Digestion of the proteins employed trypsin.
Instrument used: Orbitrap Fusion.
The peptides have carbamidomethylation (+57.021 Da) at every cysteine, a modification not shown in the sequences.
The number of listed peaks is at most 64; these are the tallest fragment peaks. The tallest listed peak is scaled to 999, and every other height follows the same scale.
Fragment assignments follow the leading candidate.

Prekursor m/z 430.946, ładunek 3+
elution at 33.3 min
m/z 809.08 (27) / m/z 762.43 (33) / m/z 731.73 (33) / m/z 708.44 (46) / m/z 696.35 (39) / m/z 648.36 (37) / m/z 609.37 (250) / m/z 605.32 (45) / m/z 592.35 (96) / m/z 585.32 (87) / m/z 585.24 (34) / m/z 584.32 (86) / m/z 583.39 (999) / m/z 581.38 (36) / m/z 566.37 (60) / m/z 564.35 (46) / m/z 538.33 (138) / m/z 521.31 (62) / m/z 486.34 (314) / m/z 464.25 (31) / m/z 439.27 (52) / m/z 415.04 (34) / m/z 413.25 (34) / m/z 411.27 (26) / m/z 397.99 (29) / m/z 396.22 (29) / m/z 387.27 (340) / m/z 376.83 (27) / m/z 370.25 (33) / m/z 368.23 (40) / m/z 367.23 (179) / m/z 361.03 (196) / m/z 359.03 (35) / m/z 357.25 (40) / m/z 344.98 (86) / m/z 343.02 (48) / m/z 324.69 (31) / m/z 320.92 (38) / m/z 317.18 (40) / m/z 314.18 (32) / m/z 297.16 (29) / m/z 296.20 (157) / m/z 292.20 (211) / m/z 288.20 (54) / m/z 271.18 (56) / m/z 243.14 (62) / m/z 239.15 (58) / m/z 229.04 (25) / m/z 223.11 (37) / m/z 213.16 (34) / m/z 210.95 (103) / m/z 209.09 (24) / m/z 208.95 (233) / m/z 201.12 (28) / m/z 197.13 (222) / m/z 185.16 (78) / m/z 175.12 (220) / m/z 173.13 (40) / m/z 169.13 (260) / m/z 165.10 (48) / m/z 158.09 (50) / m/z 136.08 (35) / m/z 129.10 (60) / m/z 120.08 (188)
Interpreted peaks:
y1	175.12
y2	288.20
y3	387.27
y4	486.34
y5	583.39
y5(2+)	292.20
b2	243.14
b4	439.27
b5	538.33
b6	609.37
b7	708.44
y1-NH3	158.09
y2-NH3	271.18
y3-NH3	370.25
y5-NH3	566.37
b5-NH3	521.31
b6-NH3	592.35
a4	411.27
a6	581.38
PV-CO internal	169.13
VL-CO internal	185.16
PV internal	197.13
VL internal	213.16
PVV internal	296.20
PVVA internal	367.23
Rank 1: KNPVVAVPVVLR (firm, 99%)
Mods: none; Chemical formula: C60H107N17O14; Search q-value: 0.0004; Measured neutral mass: 1289.816 Da